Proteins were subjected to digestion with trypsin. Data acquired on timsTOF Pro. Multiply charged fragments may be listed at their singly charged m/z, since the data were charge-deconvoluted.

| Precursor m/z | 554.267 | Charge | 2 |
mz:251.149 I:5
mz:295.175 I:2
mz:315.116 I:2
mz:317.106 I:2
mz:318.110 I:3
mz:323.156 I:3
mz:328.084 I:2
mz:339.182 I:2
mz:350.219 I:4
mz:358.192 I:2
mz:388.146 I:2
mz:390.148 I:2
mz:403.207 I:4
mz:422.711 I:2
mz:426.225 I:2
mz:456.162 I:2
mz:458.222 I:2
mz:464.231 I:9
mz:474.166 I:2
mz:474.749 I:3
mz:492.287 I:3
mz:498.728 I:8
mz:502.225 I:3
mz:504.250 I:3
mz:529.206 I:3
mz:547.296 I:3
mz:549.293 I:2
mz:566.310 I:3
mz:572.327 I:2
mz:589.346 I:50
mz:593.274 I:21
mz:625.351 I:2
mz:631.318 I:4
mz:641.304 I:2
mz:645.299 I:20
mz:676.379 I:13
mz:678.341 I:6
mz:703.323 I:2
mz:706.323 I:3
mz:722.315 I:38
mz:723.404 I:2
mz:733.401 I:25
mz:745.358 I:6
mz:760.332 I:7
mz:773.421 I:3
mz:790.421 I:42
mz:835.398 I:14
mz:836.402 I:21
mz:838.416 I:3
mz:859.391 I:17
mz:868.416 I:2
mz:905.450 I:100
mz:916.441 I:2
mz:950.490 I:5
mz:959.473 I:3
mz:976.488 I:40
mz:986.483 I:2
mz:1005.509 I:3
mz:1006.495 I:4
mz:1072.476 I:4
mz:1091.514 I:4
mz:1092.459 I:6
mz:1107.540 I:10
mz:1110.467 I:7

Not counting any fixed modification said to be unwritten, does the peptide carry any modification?
No, none to report.

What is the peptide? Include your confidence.
MADGGSPFLGR
ID confidence: 99%
Next best: none found

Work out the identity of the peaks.
m/z 295.175: y5++
m/z 318.110: b3
m/z 492.287: y4
m/z 572.327: y5-NH3
m/z 589.346: y5
m/z 676.379: y6
m/z 733.401: y7
m/z 790.421: y8
m/z 905.450: y9
m/z 976.488: y10

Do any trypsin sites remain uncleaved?
Zero missed sites.

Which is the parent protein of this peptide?
Vinexin (SORBS3, O60504), residues 343 to 353.

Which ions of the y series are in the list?
y4, y5, y6, y7, y8, y9 and y10.

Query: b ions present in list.
b3.